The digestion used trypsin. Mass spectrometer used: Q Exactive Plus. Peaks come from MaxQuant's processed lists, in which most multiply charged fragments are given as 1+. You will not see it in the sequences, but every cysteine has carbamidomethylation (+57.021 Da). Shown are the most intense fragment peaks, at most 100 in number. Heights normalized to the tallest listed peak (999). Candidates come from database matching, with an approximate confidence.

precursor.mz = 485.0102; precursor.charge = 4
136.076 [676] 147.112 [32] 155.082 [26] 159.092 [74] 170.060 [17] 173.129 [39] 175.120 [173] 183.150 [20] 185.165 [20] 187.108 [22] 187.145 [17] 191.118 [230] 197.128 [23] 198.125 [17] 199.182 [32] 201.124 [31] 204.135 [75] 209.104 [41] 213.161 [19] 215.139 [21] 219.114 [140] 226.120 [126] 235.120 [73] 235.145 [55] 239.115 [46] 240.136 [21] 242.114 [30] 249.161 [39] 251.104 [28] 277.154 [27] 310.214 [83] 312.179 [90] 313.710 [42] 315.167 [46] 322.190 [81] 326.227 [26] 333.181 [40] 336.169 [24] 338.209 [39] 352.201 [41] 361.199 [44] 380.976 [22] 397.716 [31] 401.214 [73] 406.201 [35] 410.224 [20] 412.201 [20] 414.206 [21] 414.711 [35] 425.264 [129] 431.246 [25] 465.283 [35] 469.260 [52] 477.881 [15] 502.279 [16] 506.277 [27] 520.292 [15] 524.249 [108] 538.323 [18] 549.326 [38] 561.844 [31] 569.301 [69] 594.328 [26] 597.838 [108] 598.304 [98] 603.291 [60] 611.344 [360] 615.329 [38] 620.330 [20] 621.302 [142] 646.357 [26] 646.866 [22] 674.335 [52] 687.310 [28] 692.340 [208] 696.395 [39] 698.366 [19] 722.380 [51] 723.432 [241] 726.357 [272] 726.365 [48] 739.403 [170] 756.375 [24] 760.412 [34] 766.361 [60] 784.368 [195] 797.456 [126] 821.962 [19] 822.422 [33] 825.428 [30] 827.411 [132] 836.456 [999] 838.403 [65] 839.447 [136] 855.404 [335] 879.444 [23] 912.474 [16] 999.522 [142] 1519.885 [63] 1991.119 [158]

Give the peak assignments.
- 175.120: y1
- 312.179: y2
- 425.264: y3
- 611.344: y4
- 739.403: y5
- 836.456: y6
- 999.522: y7
- 912.474: y14++
- 322.190: b3
- 469.260: b4
- 598.304: b5
- 726.357: b6
- 839.447: b7
- 722.380: y5-NH3
- 822.422: b7-NH3
- 698.366: a6
- 646.357: prec+++
- 185.165: internal LV-CO
- 198.125: internal PQ-CO
- 209.104: internal AH
- 213.161: internal LV
- 226.120: internal PQ
- 412.201: internal PQW
- 136.076: immonium Y
- 159.092: immonium W

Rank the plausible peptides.
LAHFEQLVYPQWIHR
How sure: secure, 99%

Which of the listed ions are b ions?
b3, b4, b5, b6 and b7.

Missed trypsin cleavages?
The peptide contains none.

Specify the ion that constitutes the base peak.
Peak m/z 836.456 -> y6: the last 6 residues (PQWIHR), charge 1+.

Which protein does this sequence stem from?
Sulfurtransferase (HWQ14_18430, A0A7H8UI25), residues 139 to 153.